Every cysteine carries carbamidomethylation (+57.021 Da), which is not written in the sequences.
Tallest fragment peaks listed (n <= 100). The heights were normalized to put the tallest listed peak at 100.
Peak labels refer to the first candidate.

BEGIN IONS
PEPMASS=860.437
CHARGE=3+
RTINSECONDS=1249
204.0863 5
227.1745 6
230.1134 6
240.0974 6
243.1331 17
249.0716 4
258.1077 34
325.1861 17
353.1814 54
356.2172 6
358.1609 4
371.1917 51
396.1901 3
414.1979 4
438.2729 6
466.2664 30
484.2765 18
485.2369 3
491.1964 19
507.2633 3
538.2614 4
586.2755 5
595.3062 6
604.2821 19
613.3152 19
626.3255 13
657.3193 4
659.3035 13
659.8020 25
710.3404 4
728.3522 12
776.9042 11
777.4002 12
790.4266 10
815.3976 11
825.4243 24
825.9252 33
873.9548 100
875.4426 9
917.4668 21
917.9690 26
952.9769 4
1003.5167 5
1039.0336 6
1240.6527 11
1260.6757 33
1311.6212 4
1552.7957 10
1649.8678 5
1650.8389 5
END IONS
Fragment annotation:
1240.65	y11+
1552.80	y14+
776.90	y14++
1649.87	y15+
825.42	y15++
873.95	y16++
917.47	y17++
952.98	y18++
1003.52	y19++
1039.03	y20++
230.11	b3+
414.20	b5-H2O+
485.24	b6-H2O+
657.32	b8-H2O+
728.35	b9-H2O+
815.40	b10-H2O+
353.18	internal ASPP
777.40	y14++ isotope
825.93	y15++ isotope
917.97	y17++ isotope
Possible sequences:
1. GATTTAATASPPPQSPEGTEVKPVER [very likely, 90%]
Elemental formula: C109H179N31O41
Theoretical neutral mass: 2578.2875 Da
Cleavages seen: 9 of 25
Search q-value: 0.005
Measured neutral mass: 2578.289 Da
Stretches of unproven order: G1-T3, T4-A6, P13-S15, P16-R26

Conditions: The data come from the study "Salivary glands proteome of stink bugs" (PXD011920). Salivary glands of four mature females per species dissected, sonicated in extraction buffer, centrifuged; reduced, alkylated, 2D Clean-Up Kit, in-solution trypsin digestion; nanoLC-ESI Q Exactive Plus, positive mode. Sample details: material: salivary glands (mature females); extract: soluble protein, trypsin digest. Cleavage enzyme: trypsin. The instrument used was Q Exactive Plus.